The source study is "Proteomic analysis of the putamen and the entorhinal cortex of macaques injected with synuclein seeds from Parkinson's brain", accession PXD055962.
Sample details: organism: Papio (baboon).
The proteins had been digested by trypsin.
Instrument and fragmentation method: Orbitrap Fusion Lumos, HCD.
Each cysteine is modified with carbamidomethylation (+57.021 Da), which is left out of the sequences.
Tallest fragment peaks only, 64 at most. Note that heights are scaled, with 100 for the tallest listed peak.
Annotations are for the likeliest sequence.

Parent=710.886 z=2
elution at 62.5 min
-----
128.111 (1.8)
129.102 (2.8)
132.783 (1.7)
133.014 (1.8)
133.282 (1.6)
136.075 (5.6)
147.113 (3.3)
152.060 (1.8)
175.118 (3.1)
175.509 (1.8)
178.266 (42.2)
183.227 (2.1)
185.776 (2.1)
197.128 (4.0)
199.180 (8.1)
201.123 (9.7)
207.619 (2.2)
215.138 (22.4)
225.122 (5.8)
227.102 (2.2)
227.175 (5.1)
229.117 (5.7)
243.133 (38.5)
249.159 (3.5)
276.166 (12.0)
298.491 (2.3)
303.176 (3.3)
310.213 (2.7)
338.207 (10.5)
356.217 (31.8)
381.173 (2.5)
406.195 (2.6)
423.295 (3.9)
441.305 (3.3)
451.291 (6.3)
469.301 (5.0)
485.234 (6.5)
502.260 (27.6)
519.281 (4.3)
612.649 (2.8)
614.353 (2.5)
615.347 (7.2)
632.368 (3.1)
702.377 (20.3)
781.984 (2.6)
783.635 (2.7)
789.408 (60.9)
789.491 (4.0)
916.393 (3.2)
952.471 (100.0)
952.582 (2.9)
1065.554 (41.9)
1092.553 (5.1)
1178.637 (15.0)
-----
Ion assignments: 175.118: y1; 276.166: y2; 502.260: y4; 615.347: y5; 702.377: y6; 789.408: y7; 952.471: y8; 1065.554: y9; 1178.637: y10; 243.133: b2; 356.217: b3; 469.301: b4; 632.368: b5; 485.234: y4-NH3; 225.122: b2-H2O; 338.207: b3-H2O; 451.291: b4-H2O; 614.353: b5-H2O; 215.138: a2; 441.305: a4; 199.180: internal-LL-CO; 201.123: internal-SL; 227.102: internal-PE; 227.175: internal-LL; 136.075: imm(Y)
Top candidate: ELLLYSSLPETR
Match confidence: 99%
PTMs: none; Formula: C64H105N15O21; Calculated mass: 1419.7609 Da; Explained intensity: 79%; Bond coverage: 9 of 11; Source protein: Alpha-1-syntrophin (CDK5RAP1, A0A8I5N6C2); Residues: 320-331; Precursor neutral mass: 1419.757 Da